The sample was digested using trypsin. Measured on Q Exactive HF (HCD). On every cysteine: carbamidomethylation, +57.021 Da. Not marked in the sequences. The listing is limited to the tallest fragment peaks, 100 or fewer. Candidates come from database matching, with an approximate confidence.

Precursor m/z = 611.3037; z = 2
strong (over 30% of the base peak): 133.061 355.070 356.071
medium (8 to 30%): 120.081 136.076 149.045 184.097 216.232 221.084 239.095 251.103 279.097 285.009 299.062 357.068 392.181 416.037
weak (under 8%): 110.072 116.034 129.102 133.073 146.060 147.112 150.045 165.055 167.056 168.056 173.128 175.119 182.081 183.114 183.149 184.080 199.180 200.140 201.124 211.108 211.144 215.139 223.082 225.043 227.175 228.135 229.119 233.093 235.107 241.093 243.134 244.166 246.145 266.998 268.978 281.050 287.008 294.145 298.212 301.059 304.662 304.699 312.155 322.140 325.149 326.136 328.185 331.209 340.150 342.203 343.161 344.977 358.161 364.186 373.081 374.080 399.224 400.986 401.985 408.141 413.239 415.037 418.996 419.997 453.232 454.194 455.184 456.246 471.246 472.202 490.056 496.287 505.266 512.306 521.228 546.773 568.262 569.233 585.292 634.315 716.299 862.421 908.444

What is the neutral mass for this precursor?
The m/z less the proton mass (1.00728), all multiplied by 2, is 1220.593 Da.

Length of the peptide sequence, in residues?
Number of residues: 9.

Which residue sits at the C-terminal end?
Asparagine, N.

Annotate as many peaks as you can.
133.061: y1+
246.145: y2+
279.097: b2+
392.181: b3+
505.266: b4+
634.315: b5+
862.421: b6+
116.034: y1-NH3+
228.135: y2-H2O+
229.119: y2-NH3+
343.161: y3-NH3+
251.103: a2+
364.186: a3+
136.076: imm. Y

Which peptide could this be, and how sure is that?
1) YDLLEK(succ)NIN (fairly confident)

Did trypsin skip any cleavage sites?
The peptide contains none.

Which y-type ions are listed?
y1 and y2.

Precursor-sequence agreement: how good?
The error is +0.3 ppm relative to the theoretical m/z of 611.3035.